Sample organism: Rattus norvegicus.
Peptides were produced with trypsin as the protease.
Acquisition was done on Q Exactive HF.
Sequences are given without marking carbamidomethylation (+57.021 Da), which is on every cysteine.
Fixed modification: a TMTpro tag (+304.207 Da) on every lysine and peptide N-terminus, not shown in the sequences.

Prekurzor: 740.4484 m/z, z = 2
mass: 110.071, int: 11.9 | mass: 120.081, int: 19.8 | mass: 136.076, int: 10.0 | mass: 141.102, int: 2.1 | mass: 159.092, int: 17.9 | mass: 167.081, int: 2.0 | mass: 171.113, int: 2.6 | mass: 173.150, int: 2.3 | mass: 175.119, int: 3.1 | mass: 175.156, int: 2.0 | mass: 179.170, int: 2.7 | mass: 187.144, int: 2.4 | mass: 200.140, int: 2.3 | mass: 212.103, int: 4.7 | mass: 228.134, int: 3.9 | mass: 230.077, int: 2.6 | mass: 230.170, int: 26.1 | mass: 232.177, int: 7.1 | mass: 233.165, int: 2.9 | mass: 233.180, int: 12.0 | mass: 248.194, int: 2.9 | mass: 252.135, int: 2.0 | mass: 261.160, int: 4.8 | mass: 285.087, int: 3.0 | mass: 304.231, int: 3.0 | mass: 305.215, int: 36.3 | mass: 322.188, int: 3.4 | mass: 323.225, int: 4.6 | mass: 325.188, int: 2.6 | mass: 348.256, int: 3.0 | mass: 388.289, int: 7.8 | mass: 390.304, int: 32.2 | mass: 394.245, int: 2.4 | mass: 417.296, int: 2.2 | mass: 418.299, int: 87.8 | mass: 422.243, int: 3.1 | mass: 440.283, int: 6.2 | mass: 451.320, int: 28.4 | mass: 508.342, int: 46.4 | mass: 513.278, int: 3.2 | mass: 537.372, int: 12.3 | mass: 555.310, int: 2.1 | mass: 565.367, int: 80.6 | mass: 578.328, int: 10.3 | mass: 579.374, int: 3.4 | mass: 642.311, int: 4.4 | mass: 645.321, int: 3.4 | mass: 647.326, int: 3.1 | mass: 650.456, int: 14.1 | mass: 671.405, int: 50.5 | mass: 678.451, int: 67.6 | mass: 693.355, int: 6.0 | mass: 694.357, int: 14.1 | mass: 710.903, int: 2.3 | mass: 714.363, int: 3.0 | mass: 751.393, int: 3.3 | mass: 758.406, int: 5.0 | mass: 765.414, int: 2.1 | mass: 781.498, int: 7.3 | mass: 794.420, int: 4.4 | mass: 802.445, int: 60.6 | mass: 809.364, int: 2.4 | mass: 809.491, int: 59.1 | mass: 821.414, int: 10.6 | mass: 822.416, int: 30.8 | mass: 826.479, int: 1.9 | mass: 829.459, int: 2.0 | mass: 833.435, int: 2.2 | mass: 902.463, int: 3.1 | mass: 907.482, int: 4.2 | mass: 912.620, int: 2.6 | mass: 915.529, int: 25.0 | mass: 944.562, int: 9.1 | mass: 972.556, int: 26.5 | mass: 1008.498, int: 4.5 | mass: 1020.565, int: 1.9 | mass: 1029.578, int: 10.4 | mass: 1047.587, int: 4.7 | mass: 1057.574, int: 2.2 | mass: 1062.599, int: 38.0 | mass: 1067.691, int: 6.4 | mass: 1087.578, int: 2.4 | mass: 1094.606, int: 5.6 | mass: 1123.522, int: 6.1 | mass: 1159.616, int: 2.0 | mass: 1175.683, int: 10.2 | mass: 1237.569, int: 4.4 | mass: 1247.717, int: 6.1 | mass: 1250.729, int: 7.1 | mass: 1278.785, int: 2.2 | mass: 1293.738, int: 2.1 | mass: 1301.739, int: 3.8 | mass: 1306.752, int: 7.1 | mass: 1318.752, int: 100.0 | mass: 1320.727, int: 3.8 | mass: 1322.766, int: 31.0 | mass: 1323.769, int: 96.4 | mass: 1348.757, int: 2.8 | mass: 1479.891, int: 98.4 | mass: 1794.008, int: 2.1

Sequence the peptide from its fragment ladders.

Neutral mass 1478.882 Da (precursor m/z 740.4484, 2+).

With water plus a proton (19.018) as the starting point, the y ladder from the C-terminus reads:
y1 451.320: +432.302 = K(+304.21)
y2 508.342: +57.022 = G
y3 671.405: +163.063 = Y
y4 802.445: +131.040 = M
y5 915.529: +113.084 = L/I
y6 1062.599: +147.070 = F
From the last y ion to the intact peptide (MH+): 417.29 = L/I with the terminal +304.21

b ions in order from the N-terminus, measured from a proton (1.007):
b1 418.299: +417.292 = L/I with the terminal +304.21
b2 565.367: +147.068 = F
b3 678.451: +113.084 = L/I
b4 809.491: +131.040 = M
b5 972.556: +163.065 = Y
b6 1029.578: +57.022 = G
MH+ - H2O - last b ion: 432.30 = K(+304.21)

Record: peptide LFIMYGK, matched; mass 1478.882 Da, calculated. The mass differences alone cannot distinguish L from I.

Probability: 0.99
Peaks accounted for:
| m/z | ion |
|---|---|
| 451.320 | y1 |
| 508.342 | y2 |
| 671.405 | y3 |
| 802.445 | y4 |
| 915.529 | y5 |
| 1062.599 | y6 |
| 418.299 | b1 |
| 565.367 | b2 |
| 678.451 | b3 |
| 809.491 | b4 |
| 972.556 | b5 |
| 1029.578 | b6 |
| 390.304 | a1 |
| 537.372 | a2 |
| 650.456 | a3 |
| 781.498 | a4 |
| 944.562 | a5 |
| 1479.891 | precursor |
| 233.165 | int FI-CO |
| 261.160 | int FI |
| 120.081 | immonium F |
| 136.076 | immonium Y |
| 305.215 | intact tag |